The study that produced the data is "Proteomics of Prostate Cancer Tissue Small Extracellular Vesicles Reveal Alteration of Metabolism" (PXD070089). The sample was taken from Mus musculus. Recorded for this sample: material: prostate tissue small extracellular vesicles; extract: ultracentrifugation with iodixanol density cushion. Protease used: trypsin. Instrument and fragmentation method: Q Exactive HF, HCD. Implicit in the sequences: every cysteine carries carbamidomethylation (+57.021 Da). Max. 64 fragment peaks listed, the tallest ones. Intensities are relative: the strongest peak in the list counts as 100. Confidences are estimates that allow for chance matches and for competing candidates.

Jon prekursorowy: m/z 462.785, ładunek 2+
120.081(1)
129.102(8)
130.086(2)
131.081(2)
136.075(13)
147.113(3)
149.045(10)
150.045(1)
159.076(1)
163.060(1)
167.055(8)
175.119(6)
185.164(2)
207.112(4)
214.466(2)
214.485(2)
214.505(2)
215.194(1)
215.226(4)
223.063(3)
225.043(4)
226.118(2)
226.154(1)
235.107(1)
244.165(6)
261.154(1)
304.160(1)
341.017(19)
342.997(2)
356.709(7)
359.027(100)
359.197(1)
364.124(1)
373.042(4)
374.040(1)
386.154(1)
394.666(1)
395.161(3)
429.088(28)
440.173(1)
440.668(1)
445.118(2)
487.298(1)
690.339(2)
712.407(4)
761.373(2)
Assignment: IVPQKPSR
Estimated confidence: 70%
Other candidates: none close
Matched peaks:
ion	m/z
y1 +R	175.119
y4 +KPS	487.298
y6 +PQ	712.407
y6++	356.709
a2	185.164